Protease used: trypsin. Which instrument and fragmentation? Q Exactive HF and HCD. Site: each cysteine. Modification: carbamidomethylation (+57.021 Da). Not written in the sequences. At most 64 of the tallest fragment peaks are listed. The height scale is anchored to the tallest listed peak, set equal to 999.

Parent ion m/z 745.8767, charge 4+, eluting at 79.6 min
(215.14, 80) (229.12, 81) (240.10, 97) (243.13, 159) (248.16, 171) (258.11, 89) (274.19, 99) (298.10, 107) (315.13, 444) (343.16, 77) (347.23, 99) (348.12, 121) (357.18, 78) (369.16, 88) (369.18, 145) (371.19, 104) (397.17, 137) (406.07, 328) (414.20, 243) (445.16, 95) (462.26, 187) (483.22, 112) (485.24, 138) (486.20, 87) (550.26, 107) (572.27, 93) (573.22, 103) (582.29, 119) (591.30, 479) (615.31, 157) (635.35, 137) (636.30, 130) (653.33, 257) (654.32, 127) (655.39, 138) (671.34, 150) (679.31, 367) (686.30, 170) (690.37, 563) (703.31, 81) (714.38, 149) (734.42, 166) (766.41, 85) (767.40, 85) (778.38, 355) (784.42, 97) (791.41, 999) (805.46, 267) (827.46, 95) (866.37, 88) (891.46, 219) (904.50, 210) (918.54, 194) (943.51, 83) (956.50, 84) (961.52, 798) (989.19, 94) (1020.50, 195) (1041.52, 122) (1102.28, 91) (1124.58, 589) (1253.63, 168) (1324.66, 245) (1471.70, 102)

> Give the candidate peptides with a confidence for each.
- ANEVASVIEQIQNLM[Oxidation]AEYGLTVEDVTK | secure, 99%

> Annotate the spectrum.
215.14	internal LT
229.12	internal EV
240.10	internal EQ-H2O
243.13	internal IE
248.16	y2
258.11	internal EQ
298.10	b3-NH3
315.13	b3
343.16	internal NEV
347.23	y3
348.12	internal M[Oxidation]AE
371.19	internal IEQ
397.17	b4-NH3
414.20	b4
462.26	y4
485.24	b5
572.27	b6
591.30	y5
653.33	b7-H2O
654.32	b7-NH3
671.34	b7
690.37	y6
766.41	b8-H2O
784.42	b8
791.41	y7
904.50	y8
943.51	y9-H2O
961.52	y9
1041.52	b10
1124.58	y10
1253.63	y11
1324.66	y12
1471.70	y13